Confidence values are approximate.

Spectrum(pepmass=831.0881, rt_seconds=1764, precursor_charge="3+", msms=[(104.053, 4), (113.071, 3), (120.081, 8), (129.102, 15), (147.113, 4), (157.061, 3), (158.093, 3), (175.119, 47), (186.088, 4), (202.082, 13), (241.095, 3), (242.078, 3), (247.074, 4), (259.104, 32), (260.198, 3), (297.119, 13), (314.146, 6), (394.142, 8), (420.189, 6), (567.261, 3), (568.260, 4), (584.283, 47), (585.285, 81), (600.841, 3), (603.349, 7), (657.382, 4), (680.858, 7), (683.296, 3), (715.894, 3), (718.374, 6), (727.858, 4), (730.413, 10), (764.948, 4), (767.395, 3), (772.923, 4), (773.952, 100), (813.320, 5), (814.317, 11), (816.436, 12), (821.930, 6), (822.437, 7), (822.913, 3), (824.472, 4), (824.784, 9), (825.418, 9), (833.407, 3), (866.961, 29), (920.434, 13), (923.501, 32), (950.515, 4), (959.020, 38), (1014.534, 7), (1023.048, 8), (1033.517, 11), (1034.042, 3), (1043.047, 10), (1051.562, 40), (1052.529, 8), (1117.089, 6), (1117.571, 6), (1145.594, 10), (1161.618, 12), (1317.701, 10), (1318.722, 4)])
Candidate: SNGMGQALTSNLGVKISDDQNTLK (0.99)
Chemical formula: C102H175N31O39S; Calculated monoisotopic mass: 2490.2384 Da; Precursor error: +1.6 ppm; Backbone bonds with an ion: 19 of 23; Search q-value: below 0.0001; Protein's organism: Akkermansia muciniphila; Measured neutral mass: 2490.242 Da; Stretches of unproven order: S1-N2, G13-V14, Q20-T22
Matched peaks: 104.05 [immonium M] | 129.10 [y1-H2O] | 147.11 [y1] | 158.09 [int(GQ-CO)] | 186.09 [int(GQ)] | 202.08 [b2] | 241.10 [b3-H2O] | 242.08 [b3-NH3] | 259.10 [b3] | 260.20 [y2] | 603.35 [y5] | 715.89 [y13^2] | 718.37 [y6] | 772.92 [y14^2] | 816.44 [y15^2] | 825.42 [prec-NH3^3] | 833.41 [y7] | 866.96 [y16^2] | 920.43 [y8] | 923.50 [y17^2] | 950.52 [y18-NH3^2] | 959.02 [y18^2] | 1014.53 [y19-NH3^2] | 1023.05 [y19^2] | 1033.52 [y9] | 1043.05 [y20-NH3^2] | 1051.56 [y20^2] | 1117.09 [y21^2] | 1145.59 [y22^2] | 1161.62 [y10] | 1317.70 [y12]

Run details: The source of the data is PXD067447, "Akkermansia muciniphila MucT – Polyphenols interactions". In terms of species, the sample is from Akkermansia muciniphila ATCC BAA-835. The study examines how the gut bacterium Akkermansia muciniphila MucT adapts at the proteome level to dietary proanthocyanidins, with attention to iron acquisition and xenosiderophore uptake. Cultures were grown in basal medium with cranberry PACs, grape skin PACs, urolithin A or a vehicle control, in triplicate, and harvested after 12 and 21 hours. The sample: strain: MucT (ATCC BAA-835); material: cells; medium: basal medium; treatment: vehicle control; time: 12 h. The sample was digested using trypsin. The fragmentation method was HCD, and the measurements were made on Orbitrap Exploris 480.